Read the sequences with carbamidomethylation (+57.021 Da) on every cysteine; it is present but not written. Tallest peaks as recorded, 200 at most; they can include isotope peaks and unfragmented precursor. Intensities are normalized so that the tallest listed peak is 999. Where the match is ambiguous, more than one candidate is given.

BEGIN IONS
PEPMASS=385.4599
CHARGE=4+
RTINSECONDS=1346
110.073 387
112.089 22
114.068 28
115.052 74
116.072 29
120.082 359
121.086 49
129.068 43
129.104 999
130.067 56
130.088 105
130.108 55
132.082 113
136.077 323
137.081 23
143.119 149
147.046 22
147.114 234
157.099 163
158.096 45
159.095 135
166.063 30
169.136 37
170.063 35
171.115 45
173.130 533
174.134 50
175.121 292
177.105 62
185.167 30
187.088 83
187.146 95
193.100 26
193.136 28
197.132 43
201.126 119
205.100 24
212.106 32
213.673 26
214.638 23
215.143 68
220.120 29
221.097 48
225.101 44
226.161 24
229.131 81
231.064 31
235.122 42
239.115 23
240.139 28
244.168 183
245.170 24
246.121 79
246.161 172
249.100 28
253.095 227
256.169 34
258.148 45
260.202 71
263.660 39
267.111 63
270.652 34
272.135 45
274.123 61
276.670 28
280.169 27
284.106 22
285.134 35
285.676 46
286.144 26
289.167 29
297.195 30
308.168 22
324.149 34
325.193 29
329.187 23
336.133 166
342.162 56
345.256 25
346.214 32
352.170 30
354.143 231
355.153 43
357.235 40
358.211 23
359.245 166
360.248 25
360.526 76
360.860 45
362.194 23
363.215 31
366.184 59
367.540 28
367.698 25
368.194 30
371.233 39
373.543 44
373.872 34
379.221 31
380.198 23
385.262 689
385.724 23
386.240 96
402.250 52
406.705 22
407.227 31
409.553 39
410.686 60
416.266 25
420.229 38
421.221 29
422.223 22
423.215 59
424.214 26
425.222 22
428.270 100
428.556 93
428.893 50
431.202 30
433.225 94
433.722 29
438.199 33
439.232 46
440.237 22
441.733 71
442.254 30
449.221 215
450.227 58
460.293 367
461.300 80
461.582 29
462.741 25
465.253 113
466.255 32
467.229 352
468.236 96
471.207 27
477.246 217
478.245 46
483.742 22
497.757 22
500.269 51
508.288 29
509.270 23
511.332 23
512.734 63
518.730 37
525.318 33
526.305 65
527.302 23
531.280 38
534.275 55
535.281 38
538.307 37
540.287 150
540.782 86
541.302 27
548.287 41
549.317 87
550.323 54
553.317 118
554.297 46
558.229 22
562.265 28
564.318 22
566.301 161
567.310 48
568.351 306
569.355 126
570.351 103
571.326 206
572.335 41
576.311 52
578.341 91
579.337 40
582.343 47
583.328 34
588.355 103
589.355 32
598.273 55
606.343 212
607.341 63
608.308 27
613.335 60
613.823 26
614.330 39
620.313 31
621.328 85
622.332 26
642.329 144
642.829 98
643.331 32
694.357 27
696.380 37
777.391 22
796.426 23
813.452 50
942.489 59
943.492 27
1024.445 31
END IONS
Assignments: immonium H 110.073 | immonium F 120.082 | immonium F 13C 121.086 | a2 129.104 | y1-NH3 130.088 | a2 13C 130.108 | y1 147.114 | b2 157.099 | b3 256.169 | y2 260.202 | y4++ 263.660 | int HES-H2O 336.133 | int GFH 342.162 | int HES 354.143 | y9+++ 360.526 | y9+++ 13C 360.860 | y3-H2O 371.233 | int HEL 380.198 | y7++ 407.227 | y10+++ 409.553 | int SLSH 425.222 | y11+++ 428.556 | y11+++ 13C 428.893 | b5-H2O 442.254 | y12+++ 461.582 | y8-H2O++ 462.741 | int HESL 467.229 | int HESL 13C 468.236 | int GFHE 471.207 | y4-H2O 508.288 | y4-NH3 509.270 | y4 526.305 | y9-H2O++ 531.280 | y9++ 540.287 | y5 613.335 | y10++ 613.823 | y11++ 642.329 | y11++ 13C 642.829 | y11++ 13C2 643.331 | y7-NH3 796.426 | y7 813.452 | y8 942.489 | y8 13C 943.492
Candidates:
- GVVGFHESLSHELK	95%
Mods: none
Theoretical neutral mass: 1537.7889 Da
Precursor error: +14.0 ppm
Bond coverage: 10 of 13
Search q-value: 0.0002
Taxon: Homo sapiens
Neutral mass: 1537.810 Da
Specificity: one end was not made by the enzyme
Stretches of unproven order: G1-V2, S8-L9, H11-E12

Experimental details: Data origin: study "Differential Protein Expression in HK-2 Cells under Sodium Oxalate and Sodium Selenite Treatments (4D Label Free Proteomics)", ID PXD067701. The material is from Homo sapiens. The sample: strain: HK-2; material: cells. Digestion protease: trypsin. MS instrument: Q Exactive | fragmentation: HCD.